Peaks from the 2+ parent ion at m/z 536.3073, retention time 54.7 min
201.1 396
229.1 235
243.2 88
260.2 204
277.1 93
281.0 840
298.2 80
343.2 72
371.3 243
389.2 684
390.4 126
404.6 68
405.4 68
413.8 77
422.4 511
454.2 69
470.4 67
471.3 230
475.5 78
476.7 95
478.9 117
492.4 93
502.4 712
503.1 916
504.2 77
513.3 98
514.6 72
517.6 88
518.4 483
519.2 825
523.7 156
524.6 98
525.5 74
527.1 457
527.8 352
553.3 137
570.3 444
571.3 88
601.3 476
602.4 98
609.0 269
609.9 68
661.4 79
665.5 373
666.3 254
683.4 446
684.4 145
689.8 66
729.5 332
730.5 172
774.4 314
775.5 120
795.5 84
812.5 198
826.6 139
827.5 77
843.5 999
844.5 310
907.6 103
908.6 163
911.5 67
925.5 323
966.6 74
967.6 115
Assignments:
mz,ion
260.2,y2 +IK
389.2,y3 +E
502.4,y4 +I
601.3,y5 +V
729.5,y6 +Q
843.5,y7 +N
422.4,y7++
478.9,y8++ +L
229.1,b2 +DL
343.2,b3 +N
471.3,b4 +Q
570.3,b5 +V
683.4,b6 +I
812.5,b7 +E
925.5,b8 +I
243.2,y2-NH3
371.3,y3-H2O
454.2,b4-NH3
553.3,b5-NH3
907.6,b8-H2O
201.1,a2
527.1,prec-H2O++
390.4,y3 13C
571.3,b5 13C
602.4,y5 13C
684.4,b6 13C
730.5,y6 13C
844.5,y7 13C
Top hit: DLNQVIEIK
Match confidence: 99%
Modifications: none
Precursor error: +2.7 ppm
Cleavages seen: 8 of 8
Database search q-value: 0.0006
Observed mass: 1070.600 Da
Residues the ladder does not order: none

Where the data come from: The material is from Clostridioides difficile 050-P50-2011. Experimental condition: material: cells (cytoplasmic proteome); genotype: wild type; treatment: low iron; dose: 0.2 µM iron; time: exponential growth phase; medium: Clostridium difficile minimal medium (CDMM). Proteins were cut into peptides with trypsin. The spectra come from LTQ Orbitrap Elite, and fragmentation was by CID. Fragment m/z values are accurate only to about 0.5.